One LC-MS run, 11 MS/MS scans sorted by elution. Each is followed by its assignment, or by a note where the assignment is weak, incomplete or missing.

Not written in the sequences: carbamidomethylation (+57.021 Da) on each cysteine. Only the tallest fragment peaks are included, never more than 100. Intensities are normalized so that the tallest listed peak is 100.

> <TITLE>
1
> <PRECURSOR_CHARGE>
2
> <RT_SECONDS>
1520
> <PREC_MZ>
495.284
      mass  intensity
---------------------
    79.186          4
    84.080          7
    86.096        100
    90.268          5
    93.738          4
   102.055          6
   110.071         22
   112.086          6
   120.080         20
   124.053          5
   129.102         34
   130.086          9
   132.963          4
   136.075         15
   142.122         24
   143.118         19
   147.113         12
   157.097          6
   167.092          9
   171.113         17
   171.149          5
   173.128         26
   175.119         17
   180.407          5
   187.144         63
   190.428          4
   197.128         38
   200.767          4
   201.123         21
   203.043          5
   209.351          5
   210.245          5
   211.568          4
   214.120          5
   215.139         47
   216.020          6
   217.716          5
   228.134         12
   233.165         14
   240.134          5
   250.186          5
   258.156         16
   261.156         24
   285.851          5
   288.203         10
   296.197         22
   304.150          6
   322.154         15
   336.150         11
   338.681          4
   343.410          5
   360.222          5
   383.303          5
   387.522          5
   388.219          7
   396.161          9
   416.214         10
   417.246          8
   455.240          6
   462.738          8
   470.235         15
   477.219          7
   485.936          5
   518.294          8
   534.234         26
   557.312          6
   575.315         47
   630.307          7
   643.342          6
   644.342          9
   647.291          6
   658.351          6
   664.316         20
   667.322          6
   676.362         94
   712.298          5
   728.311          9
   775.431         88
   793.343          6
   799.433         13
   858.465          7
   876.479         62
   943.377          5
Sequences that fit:
#1 ITVTGTGVNK - almost certain, 99%
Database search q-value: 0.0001
Order taken from the database: none
Fragment annotation:
84.08 → imm K-NH3
86.10 → imm L/I
129.10 → y1-H2O
130.09 → y1-NH3
147.11 → y1
157.10 → internal GV
173.13 → internal TV-CO
187.14 → a2
197.13 → b2-H2O
201.12 → internal TV
214.12 → internal VN
215.14 → b2
261.16 → y2
296.20 → b3-H2O
338.68 → y7++
360.22 → y3
388.22 → y8++
417.25 → y4
518.29 → y5
575.32 → y6
658.35 → y7-H2O
676.36 → y7
775.43 → y8
858.47 → y9-H2O
876.48 → y9
Looks chimeric with: FLGHPDM[Oxidation]R (2+, m/z 494.74): y1 175.12, y2 322.15, b4 455.24, y4 534.23, b6 667.32, y6 728.31

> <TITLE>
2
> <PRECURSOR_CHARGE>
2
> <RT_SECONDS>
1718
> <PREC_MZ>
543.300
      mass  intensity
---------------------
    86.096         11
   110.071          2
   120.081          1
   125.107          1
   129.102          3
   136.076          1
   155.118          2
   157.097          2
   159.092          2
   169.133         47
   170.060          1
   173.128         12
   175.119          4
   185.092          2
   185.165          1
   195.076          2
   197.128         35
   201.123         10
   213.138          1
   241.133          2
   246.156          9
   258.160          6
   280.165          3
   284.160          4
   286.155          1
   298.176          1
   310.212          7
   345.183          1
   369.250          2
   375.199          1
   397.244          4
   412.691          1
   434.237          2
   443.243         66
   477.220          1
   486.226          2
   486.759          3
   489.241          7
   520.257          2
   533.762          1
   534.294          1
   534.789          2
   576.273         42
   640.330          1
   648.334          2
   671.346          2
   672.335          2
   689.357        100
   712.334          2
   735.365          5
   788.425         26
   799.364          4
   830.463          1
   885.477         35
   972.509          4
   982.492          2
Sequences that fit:
#1 LSPVLSNEAR - almost certain, 99%
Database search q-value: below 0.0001
Order taken from the database: none
Fragment annotation:
86.10 → imm L/I
157.10 → internal SP-CO
169.13 → internal PV-CO
173.13 → a2
175.12 → y1
185.09 → internal SP
197.13 → internal PV
201.12 → b2
246.16 → y2
280.17 → b3-H2O
284.16 → internal SPV
298.18 → b3
310.21 → internal PVL
345.18 → y6++
369.25 → a4
375.20 → y3
397.24 → b4
434.24 → y8-H2O++
443.24 → y8++
486.76 → y9++
489.24 → y4
534.29 → prec-H2O++
534.79 → prec-NH3++
576.27 → y5
640.33 → internal PVLSNE
671.35 → y6-H2O
672.34 → y6-NH3
689.36 → y6
788.43 → y7
885.48 → y8
972.51 → y9

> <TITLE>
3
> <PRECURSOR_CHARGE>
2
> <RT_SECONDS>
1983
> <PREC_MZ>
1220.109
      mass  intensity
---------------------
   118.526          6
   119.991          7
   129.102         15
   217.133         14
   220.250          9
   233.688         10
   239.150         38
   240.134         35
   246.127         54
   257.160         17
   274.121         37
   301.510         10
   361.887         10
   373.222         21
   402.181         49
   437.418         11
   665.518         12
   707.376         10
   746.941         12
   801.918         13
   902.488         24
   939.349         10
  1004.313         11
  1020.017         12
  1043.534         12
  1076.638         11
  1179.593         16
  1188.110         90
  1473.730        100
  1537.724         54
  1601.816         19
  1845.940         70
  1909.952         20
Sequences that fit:
#1 CIQKPFKPGGIAAYEQDM[Oxidation]LTR - about even, 60%
Fragment annotation:
246.13 → a2
274.12 → b2
373.22 → internal KPF
402.18 → b3
902.49 → b7
1188.11 → prec-CH4SO++
1473.73 → y14-CH4SO
1537.72 → y14
1601.82 → y15-CH4SO
1845.94 → y17-CH4SO
1909.95 → y17

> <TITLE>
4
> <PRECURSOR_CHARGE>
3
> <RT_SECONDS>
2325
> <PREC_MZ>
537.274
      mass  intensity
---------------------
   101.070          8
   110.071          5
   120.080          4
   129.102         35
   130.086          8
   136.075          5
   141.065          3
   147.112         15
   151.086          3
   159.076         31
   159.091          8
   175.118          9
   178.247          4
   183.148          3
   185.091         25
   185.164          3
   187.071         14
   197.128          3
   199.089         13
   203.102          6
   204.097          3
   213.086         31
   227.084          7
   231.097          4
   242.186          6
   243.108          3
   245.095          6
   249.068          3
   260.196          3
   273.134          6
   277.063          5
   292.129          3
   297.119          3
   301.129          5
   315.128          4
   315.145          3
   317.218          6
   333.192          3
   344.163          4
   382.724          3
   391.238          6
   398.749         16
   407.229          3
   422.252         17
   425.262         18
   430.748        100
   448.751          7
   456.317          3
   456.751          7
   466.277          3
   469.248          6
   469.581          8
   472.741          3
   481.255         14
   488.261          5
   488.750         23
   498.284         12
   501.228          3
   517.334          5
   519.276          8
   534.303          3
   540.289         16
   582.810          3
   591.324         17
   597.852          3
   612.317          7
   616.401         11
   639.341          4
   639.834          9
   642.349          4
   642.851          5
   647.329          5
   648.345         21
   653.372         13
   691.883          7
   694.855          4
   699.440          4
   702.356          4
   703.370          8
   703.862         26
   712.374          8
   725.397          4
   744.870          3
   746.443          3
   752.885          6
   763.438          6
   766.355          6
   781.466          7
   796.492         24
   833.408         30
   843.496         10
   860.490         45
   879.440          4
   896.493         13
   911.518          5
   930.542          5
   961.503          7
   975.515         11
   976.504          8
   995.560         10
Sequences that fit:
#1 DAQNWVDKIDHLR - almost certain, 99%
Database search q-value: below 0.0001
Order taken from the database: D1-A2, H11-L12
Fragment annotation:
101.07 → imm Q
110.07 → imm H
159.08 → a2
159.09 → imm W
175.12 → y1
187.07 → b2
297.12 → b3-H2O
315.13 → b3
382.72 → y6-NH3++
391.24 → y6++
425.26 → y3
448.75 → y7++
498.28 → y8++
540.29 → y4
582.81 → y9-NH3++
591.32 → y9++
639.34 → y10-H2O++
639.83 → y10-NH3++
648.35 → y10++
653.37 → y5
703.37 → y11-H2O++
703.86 → y11-NH3++
712.37 → y11++
781.47 → y6
896.49 → y7
995.56 → y8

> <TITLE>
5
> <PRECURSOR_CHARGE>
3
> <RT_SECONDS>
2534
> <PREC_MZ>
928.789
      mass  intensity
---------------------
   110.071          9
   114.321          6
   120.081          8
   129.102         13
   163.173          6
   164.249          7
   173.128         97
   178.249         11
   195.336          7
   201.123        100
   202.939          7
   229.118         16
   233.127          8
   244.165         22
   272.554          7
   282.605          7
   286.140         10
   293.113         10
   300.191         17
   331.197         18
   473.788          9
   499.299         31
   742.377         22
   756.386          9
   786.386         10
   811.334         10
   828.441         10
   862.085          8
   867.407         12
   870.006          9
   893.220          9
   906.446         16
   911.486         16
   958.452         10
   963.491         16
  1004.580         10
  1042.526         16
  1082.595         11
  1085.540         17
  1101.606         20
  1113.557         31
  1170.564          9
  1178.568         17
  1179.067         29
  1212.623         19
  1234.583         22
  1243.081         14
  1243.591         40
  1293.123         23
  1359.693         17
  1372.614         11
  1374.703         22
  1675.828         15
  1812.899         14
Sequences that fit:
#1 TVVEGEGGMIHSDIFVADGKYTFSPK - highly likely, 90%
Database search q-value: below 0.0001
Order taken from the database: T1-V2, G5-E6, G7-I10, H11-I14, D18-K20, Y21-F23, P25-K26
Fragment annotation:
110.07 → imm H
120.08 → imm F
129.10 → y1-H2O
173.13 → a2
201.12 → b2
229.12 → internal VE
244.17 → y2
286.14 → internal VEG
300.19 → b3
331.20 → y3
742.38 → y6
862.09 → y24+++
906.45 → y16++
1042.53 → y9
1085.54 → y20++
1113.56 → y10
1178.57 → y22++
1179.07 → y22++ isotope
1212.62 → y11
1234.58 → y23-NH3++
1243.08 → y23++
1243.59 → y23++ isotope
1359.69 → y12

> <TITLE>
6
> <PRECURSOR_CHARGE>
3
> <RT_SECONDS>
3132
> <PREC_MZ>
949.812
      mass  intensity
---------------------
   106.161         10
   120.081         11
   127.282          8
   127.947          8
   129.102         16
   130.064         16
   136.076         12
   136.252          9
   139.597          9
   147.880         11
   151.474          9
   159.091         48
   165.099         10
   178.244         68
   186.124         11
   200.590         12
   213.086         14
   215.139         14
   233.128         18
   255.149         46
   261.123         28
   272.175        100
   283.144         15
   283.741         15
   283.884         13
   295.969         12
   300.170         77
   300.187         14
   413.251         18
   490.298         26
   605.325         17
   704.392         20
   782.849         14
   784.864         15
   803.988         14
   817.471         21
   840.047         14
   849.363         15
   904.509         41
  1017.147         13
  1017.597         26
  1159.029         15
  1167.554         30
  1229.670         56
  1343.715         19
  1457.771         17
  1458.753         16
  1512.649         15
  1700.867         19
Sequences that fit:
#1 WLLTPYMGNAGWNNPDISLVDASGKK - almost certain, 99%
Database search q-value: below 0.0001
Order taken from the database: W1-L2, P5-A10, G11-W12, P15-D16, A22-K26
Fragment annotation:
129.10 → y1-H2O
136.08 → imm Y
159.09 → imm W
186.12 → internal GK
213.09 → internal PD
215.14 → internal LT
233.13 → internal PY-CO
261.12 → internal PY
272.18 → a2
300.17 → b2
413.25 → b3
490.30 → y5
605.33 → y6
704.39 → y7
817.47 → y8
904.51 → y9
1017.60 → y10
1167.55 → y22++
1229.67 → y12
1343.72 → y13
1457.77 → y14
1700.87 → y16

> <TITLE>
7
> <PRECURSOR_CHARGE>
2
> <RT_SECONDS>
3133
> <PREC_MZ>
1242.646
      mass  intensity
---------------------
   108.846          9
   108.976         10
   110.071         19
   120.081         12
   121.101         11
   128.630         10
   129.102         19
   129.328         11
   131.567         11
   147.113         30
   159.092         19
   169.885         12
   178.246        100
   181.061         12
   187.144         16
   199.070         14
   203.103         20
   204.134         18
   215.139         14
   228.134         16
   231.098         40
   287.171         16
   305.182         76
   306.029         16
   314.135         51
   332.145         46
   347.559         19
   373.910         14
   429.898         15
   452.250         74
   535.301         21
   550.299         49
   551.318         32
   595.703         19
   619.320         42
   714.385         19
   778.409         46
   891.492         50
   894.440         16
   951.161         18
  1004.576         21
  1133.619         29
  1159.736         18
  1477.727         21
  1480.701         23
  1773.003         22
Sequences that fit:
#1 AVLEHLDLIEASDAQFIWQTGK - highly likely, 90%
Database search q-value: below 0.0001
Taxon: Prevotella intermedia
Order taken from the database: A1-H5, L6-D7, A11-I17, W18-Q19
Fragment annotation:
110.07 → imm H
120.08 → imm F
129.10 → y1-H2O
147.11 → y1
159.09 → imm W
204.13 → y2
287.17 → y3-H2O
305.18 → y3
550.30 → b5
619.32 → y5
778.41 → b7
891.49 → b8
1004.58 → b9
1133.62 → b10
1480.70 → y13

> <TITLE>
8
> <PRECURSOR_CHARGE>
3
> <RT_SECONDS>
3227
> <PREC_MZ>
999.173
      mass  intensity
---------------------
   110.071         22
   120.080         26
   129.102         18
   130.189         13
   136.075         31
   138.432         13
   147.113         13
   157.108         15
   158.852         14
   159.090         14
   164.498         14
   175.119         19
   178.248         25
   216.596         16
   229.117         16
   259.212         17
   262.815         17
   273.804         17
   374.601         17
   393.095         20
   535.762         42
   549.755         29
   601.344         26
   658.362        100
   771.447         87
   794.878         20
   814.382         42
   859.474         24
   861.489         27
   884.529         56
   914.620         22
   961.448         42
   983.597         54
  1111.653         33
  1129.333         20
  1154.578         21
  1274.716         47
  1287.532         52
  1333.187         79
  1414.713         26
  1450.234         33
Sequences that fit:
#1 EKICEQVM[Oxidation]QAFGGNIYQVIIGGAALNR - highly likely, 90%
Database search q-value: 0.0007
Order taken from the database: E1-I15, G22-N26
Fragment annotation:
120.08 → imm F
136.08 → imm Y
157.11 → y1-H2O
175.12 → y1
601.34 → y6
658.36 → y7
771.45 → y8
884.53 → y9
983.60 → y10
1111.65 → y11
1274.72 → y12

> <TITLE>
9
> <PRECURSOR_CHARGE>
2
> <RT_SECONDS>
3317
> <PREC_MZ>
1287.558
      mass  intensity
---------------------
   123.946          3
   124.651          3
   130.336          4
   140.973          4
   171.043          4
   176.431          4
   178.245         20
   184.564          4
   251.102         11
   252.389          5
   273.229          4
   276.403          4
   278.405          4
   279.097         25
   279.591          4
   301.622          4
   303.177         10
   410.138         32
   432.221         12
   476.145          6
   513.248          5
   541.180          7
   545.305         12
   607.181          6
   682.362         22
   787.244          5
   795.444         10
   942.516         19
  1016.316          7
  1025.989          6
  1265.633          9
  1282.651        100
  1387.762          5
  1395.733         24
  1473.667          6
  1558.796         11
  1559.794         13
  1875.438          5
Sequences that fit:
#1 DYMMMDNDYLPQDFLHLEQR - almost certain, 99%
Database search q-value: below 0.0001
Order taken from the database: D1-Y2, M5-D6, N7-D8, P11-D13, Q19-R20
Fragment annotation:
251.10 → a2
279.10 → b2
303.18 → y2
410.14 → b3
432.22 → y3
476.15 → internal MDND
513.25 → internal DFLH
541.18 → b4
545.31 → y4
682.36 → y5
787.24 → b6
795.44 → y6
942.52 → y7
1016.32 → b8
1265.63 → y10-NH3
1282.65 → y10
1395.73 → y11
1558.80 → y12
1559.79 → y12 isotope

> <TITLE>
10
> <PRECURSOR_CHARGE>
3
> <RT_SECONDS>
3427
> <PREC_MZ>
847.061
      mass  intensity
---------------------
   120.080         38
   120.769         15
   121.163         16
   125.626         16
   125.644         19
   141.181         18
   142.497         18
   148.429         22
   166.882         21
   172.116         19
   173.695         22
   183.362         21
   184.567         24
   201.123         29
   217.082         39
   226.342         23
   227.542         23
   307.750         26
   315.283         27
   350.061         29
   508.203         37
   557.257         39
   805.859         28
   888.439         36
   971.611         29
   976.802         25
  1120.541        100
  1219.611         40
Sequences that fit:
#1 TDGDFDIDNVDLVADITHYCIK - about even, 60%
Fragment annotation:
120.08 → imm F
217.08 → b2
888.44 → y15++
1120.54 → y9
1219.61 → y10

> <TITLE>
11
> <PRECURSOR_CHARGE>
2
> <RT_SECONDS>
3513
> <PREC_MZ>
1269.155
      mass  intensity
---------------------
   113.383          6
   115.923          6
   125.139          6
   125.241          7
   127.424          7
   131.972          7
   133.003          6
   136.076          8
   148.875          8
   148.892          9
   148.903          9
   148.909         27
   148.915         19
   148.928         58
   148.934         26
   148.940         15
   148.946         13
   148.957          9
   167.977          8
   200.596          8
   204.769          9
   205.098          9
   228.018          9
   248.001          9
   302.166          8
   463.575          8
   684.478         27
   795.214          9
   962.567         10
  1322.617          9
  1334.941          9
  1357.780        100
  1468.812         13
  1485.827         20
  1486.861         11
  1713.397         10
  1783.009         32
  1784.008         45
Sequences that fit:
#1 YAYEGGNPSLQPANIYDLGLLLR - about even, 60%
Fragment annotation:
136.08 → imm Y
684.48 → y6
962.57 → y8
1357.78 → y12
1468.81 → y13-NH3
1485.83 → y13
1783.01 → y16
1784.01 → y16 isotope

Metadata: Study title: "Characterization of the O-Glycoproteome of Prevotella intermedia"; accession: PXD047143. The analysed material came from Prevotella intermedia ATCC 25611 = DSM 20706. Sample conditions: strain: ATCC 25611. Protease for the digest: trypsin. The peptides were measured on Orbitrap Fusion Lumos.